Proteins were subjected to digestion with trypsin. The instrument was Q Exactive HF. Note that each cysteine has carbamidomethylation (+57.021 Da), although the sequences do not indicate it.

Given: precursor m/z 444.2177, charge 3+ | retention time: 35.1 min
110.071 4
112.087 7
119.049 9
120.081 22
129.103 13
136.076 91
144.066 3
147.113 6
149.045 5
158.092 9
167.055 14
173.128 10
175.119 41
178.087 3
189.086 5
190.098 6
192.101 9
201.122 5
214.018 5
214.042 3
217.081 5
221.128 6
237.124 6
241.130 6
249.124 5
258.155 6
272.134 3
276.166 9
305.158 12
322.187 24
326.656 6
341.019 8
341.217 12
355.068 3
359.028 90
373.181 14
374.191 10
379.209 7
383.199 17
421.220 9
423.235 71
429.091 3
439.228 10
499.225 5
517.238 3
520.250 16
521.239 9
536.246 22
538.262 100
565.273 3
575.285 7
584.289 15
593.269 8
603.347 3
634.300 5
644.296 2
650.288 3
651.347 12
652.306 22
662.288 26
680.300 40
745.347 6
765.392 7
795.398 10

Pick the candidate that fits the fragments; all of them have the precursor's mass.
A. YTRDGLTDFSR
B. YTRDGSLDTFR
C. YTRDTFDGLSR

(B)

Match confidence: 99%
Explained peaks: immonium R-NH3 112.087, immonium F 120.081, immonium Y 136.076, y1-NH3+ 158.092, int SL-CO 173.128, y1+ 175.119, int DT-CO 189.086, int SL 201.122, int DT 217.081, int TF-CO 221.128, a2+ 237.124, int TF 249.124, int TR 258.155, int RD 272.134, y2-NH3+ 305.158, y2+ 322.187, int TRD 373.181, b3+ 421.220, y3+ 423.235, y4-H2O+ 520.250, y4-NH3+ 521.239, b4+ 536.246, y4+ 538.262, a5+ 565.273, y10-H2O++ 575.285, y10++ 584.289, b5+ 593.269, y5+ 651.347, a6+ 652.306, b6-H2O+ 662.288, b6+ 680.300, y7+ 795.398